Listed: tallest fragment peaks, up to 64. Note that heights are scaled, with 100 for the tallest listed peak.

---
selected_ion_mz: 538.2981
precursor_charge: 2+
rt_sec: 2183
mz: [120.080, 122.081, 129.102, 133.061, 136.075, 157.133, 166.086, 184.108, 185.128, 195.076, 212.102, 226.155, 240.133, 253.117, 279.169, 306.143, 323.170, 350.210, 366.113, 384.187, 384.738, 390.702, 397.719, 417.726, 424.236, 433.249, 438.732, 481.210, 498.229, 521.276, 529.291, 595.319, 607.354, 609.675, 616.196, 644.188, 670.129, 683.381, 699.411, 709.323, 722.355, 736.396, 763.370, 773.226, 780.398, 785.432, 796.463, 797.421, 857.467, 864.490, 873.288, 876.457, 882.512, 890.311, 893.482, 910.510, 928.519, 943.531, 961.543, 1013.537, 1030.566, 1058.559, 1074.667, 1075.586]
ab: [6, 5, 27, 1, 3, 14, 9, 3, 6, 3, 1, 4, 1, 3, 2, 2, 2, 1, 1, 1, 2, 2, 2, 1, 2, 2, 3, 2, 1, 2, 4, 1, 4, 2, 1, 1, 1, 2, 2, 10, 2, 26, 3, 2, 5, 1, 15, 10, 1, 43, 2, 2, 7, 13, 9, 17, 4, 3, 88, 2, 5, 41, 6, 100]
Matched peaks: 166.09: y1 +F | 279.17: y2 +L | 350.21: y3 +A | 607.35: y5 +RT | 736.40: y6 +E | 864.49: y7 +K | 961.54: y8 +P | 212.10: b2 +NP | 797.42: b7 | 910.51: b8 +L | 424.24: y7-NH3^2 | 943.53: y8-H2O | 195.08: b2-NH3 | 323.17: b3-NH3 | 780.40: b7-NH3 | 390.70: b7-NH3^2 | 893.48: b8-NH3 | 184.11: a2 | 882.51: a8 | 529.29: prec-H2O^2 | 1075.59: prec | 157.13: internal-AL-CO | 185.13: internal-AL | 226.16: internal-PK | 683.38: internal-PKERTA | 120.08: F immonium
Likeliest peptide: NPKERTALF
Estimated confidence: confident
Could also be: none close
Precursor error: -0.5 ppm
Share of listed intensity explained: 67%
Backbone bonds with an ion: 7 of 8
Source protein: Structural maintenance of chromosomes protein 1A (SMC1A, Q14683)
Location: 147-155
Precursor neutral mass: 1074.582 Da

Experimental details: The sample: organism: Homo sapiens infected with Mycobacterium bovis BCG; strain: THP-1; material: macrophage-like cells (PMA-differentiated); treatment: infection with BCG-GFP; extract: HLA class I-bound peptides (W6/32 immunoprecipitation); fraction: pooled odd HPLC fractions. No enzymatic digestion preceded the measurement of these peptides. Note that the instrument was Orbitrap Fusion Lumos.